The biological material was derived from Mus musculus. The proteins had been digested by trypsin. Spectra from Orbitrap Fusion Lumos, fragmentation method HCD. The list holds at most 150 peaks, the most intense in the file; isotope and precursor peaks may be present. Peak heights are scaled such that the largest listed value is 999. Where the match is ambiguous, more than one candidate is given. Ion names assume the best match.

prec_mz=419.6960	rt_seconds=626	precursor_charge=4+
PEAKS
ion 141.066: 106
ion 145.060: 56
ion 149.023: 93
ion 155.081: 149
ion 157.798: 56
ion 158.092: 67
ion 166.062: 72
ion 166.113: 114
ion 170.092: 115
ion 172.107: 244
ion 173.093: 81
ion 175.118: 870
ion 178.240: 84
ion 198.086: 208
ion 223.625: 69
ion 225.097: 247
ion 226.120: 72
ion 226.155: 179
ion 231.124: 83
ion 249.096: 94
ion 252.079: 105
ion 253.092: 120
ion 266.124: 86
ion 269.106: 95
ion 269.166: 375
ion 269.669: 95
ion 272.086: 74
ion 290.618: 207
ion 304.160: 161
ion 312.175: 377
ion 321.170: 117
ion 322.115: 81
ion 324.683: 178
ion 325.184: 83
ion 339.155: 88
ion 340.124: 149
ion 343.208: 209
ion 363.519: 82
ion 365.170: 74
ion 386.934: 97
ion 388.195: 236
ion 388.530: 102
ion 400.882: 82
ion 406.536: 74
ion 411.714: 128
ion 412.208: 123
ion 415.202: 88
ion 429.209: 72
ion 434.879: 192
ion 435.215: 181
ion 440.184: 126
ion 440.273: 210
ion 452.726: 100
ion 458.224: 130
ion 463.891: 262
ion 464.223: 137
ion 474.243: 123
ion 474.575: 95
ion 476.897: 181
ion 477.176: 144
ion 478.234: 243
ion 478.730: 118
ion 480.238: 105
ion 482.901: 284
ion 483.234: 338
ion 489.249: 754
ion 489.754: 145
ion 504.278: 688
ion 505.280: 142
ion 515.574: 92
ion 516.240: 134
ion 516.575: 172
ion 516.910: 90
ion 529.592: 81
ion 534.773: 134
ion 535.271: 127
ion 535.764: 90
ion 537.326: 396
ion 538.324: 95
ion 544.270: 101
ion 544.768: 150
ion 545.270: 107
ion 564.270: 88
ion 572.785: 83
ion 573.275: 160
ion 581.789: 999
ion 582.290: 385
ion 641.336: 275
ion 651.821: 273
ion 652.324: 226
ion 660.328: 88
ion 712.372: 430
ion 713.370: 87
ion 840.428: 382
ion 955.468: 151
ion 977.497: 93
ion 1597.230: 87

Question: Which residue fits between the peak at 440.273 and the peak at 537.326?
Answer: Here the gap is 97.053, a match for proline (P) with its residue mass of 97.053.

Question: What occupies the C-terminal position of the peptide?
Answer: That is arginine (R).

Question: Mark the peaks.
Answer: 175.118 is y1 +R; 312.175 is y2 +H; 440.273 is y3 +K; 537.326 is y4 +P; 269.166 is y4++; 955.468 is y8; 478.234 is y8++; 534.773 is y9++ +L; 515.574 is y13+++; 386.934 is y13++++; 269.106 is b2 +MH; 158.092 is y1-NH3; 324.683 is y5-H2O++; 322.115 is HDS-H2O internal; 340.124 is HDS internal; 269.669 is y4++ isotope; 325.184 is y5-H2O++ isotope; 535.271 is y9++ isotope

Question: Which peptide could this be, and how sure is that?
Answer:
- MHDSHLSSDEPKHR: 99%